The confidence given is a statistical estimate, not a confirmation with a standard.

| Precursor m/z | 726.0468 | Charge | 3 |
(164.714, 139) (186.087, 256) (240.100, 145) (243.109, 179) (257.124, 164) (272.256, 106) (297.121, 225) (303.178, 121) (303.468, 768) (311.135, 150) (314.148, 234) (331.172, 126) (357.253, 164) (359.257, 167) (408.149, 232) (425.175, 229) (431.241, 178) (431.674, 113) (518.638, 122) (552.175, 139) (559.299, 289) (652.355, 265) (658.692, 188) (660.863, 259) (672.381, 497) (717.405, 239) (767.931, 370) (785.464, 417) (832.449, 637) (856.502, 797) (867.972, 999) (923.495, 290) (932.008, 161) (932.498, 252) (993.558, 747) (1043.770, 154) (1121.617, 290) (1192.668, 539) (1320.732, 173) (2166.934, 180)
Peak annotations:
303.18  y2 +QR
431.24  y3 +Q
559.30  y4 +Q
672.38  y5 +L
785.46  y6 +L
856.50  y7 +A
993.56  y8 +H
1121.62  y9 +Q
1192.67  y10 +A
1320.73  y11 +Q
660.86  y11(2+)
717.41  y12(2+) +L
767.93  y13(2+) +T
832.45  y14(2+) +E
867.97  y15(2+) +A
932.01  y16(2+) +Q
186.09  b2 +AN
314.15  b3 +Q
652.36  y11-17(2+)
923.50  y16-17(2+)
297.12  b3-17
425.18  b4-17
243.11  internal NQ
257.12  internal QQ
Peptide call: ANQQAETLQAQHALLQQQR
Estimated confidence: very high, 99%
Modified residues: none; Formula: C90H150N32O31; Calculated mass: 2175.1145 Da; Backbone bonds with an ion: 16 of 18; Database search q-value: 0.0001; Protein's organism: Drosophila melanogaster; Stretches of unproven order: A1-N2, Q18-R19

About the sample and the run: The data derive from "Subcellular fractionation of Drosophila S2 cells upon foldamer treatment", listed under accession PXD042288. The material is from Drosophila melanogaster. Recorded for this sample: material: cultured cells; medium: Schneider's Drosophila medium; time: 48 h. Proteolytic enzyme: trypsin. Fragmentation: HCD; instrument: Q Exactive HF.